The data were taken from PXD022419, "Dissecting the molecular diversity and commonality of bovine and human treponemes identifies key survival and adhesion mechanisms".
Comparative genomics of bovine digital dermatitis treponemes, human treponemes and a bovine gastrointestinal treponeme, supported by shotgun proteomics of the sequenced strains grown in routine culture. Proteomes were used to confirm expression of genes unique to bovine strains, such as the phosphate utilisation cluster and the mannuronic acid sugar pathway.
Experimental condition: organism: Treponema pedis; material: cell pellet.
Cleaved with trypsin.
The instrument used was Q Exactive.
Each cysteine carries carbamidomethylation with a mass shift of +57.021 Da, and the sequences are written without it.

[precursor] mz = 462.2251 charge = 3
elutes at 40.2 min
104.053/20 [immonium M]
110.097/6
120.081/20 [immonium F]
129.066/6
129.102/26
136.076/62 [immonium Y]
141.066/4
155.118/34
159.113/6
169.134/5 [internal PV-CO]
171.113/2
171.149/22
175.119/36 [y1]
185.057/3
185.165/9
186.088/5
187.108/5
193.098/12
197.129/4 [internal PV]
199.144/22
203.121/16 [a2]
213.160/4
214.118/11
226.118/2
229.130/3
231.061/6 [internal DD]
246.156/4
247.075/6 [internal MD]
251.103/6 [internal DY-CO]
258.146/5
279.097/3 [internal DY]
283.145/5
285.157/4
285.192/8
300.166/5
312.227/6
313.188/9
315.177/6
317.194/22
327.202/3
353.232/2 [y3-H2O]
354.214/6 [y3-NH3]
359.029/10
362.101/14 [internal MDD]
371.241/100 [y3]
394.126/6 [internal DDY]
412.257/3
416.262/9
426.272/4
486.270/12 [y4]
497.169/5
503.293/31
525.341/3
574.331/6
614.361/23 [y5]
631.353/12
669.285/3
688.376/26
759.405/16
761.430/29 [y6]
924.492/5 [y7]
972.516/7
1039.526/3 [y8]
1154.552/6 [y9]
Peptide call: VMDDYFKDPVR - confident, 99%
Modifications: none
Mass error: +3.0 ppm
Bonds covered: 8 of 10
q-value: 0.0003
From protein: Elongation factor Tu (tuf, S5ZR24)
Order not shown by the fragments: V1-M2, P9-V10
Further peaks fit a co-eluting peptide: VVIVGGVAGGASVAAR, charge 3, m/z 461.61; its peaks: b2 199.144, y2 246.156, b3 312.227, y3 317.194, y4 416.262, y5 503.293, b6 525.341, y6 574.331, y7 631.353, y8 688.376